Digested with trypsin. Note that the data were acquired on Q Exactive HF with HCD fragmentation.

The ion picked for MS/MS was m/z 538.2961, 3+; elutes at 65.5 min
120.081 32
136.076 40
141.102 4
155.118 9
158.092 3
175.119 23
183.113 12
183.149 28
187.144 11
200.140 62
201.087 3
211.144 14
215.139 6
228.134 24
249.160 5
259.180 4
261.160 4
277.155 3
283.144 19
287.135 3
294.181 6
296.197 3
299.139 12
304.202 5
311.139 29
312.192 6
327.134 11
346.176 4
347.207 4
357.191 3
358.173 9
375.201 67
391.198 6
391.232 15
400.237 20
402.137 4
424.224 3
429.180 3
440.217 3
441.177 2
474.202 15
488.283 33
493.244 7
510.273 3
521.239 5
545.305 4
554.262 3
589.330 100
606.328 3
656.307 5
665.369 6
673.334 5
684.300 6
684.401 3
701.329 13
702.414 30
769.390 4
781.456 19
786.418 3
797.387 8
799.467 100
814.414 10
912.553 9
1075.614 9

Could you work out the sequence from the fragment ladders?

The precursor's neutral mass is 1611.866 Da, given m/z 538.2961 and charge 3+.

The y series goes from the C-terminus, and its starting value is water plus a proton (19.018):
y1 175.119: +156.101 = R
y? 488.283: +313.164 = an unread stretch
y? 589.330: +101.047 = T
y? 702.414: +113.084 = L/I
y? 799.467: +97.053 = P
y? 912.553: +113.086 = L/I
y? 1075.614: +163.061 = Y
Last y -> MH+ (whole peptide): 537.26 = an unread stretch

The b series goes from the N-terminus, and its starting value is a proton (1.007):
b2 228.134: +227.127 = a gap that fits A + R, or L/I + N, or Q + V (order open)
b3 375.201: +147.067 = F
b5 701.329: +326.128 = a mass that would fit Y + Y
b6 814.414: +113.085 = L/I

Between the cleavages of b 375.201 and y 1075.614, by the precursor mass: 163.07 = Y

From these steps alone: [gap 227.127]FYYLPLT[gap 313.164]R. Each L may be isoleucine.

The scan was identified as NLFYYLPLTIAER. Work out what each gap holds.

NL accounts for the 227.127 gap (calc. 227.127).
IAE accounts for the 313.164 gap (calc. 313.164).
Total: 1611.866 Da calculated, 1611.866 Da from the precursor.

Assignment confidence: confident, 99%
Ion assignments: 120.081 -> immonium F, 136.076 -> immonium Y, 158.092 -> y1-NH3+, 175.119 -> y1+, 183.149 -> int LP-CO, 187.144 -> int LT-CO, 200.140 -> a2+, 201.087 -> int AE, 211.144 -> int LP, 215.139 -> int LT, 228.134 -> b2+, 249.160 -> int YL-CO, 261.160 -> int LF, 277.155 -> int YL, 283.144 -> int FY-CO, 287.135 -> y2-NH3+, 294.181 -> int PLT-H2O, 299.139 -> int YY-CO, 311.139 -> int FY, 312.192 -> int PLT, 327.134 -> int YY, 347.207 -> a3+, 357.191 -> b3-H2O+, 358.173 -> b3-NH3+, 375.201 -> b3+, 391.232 -> y7-H2O++, 400.237 -> y7++, 424.224 -> int LFY, 440.217 -> int YYL, 474.202 -> int FYY, 488.283 -> y4+, 521.239 -> b4-NH3+, 589.330 -> y5+, 673.334 -> a5+, 684.300 -> b5-NH3+, 684.401 -> y6-H2O+, 701.329 -> b5+, 702.414 -> y6+, 781.456 -> y7-H2O+, 786.418 -> a6+, 797.387 -> b6-NH3+, 799.467 -> y7+, 814.414 -> b6+, 912.553 -> y8+, 1075.614 -> y9+